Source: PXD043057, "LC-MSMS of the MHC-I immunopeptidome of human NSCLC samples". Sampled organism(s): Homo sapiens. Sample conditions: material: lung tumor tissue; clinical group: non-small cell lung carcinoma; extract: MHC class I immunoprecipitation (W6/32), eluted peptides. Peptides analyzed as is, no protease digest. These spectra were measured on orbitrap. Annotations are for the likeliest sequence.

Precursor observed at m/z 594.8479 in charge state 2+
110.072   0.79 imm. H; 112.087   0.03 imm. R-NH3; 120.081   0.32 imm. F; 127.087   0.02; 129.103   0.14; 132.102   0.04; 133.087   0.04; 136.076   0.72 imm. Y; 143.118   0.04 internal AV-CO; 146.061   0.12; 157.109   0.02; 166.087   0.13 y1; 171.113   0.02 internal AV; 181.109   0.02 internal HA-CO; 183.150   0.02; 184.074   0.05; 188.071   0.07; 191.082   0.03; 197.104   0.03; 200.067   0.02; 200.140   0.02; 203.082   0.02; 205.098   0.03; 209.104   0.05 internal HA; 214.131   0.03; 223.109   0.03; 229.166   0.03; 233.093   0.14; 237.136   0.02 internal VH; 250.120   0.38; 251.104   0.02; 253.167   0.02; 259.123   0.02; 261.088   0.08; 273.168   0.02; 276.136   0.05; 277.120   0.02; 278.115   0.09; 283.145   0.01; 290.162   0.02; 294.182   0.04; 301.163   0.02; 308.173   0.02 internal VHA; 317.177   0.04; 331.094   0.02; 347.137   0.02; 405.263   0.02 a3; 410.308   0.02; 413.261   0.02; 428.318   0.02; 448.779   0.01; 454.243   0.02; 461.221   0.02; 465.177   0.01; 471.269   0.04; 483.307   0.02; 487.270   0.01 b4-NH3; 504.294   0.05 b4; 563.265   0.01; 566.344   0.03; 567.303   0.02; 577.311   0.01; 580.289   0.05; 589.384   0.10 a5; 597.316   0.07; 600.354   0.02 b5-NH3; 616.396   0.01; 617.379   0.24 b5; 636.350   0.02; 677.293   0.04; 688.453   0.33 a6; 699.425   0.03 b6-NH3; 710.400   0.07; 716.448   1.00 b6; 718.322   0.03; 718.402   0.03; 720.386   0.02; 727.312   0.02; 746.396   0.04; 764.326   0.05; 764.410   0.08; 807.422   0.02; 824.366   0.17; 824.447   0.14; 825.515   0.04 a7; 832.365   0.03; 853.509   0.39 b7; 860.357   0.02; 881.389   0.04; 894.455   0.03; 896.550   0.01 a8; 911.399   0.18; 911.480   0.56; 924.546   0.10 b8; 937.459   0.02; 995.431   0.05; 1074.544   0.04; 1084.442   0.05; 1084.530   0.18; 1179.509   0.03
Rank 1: RYLAIVHAVF (prob. 99%)
PTMs: none | Formula: C58H89N15O12 | Precursor error: -0.2 ppm | Explained intensity: 52% | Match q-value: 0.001 | Measured neutral mass: 1187.681 Da | Residues the ladder does not order: R1-A4
Further peaks fit a co-eluting peptide: NYSNIRFQF (2+, m/z 594.79): b2 278.115, y4 597.316, y5 710.400, y6 824.447, y7 911.480, y8 1074.544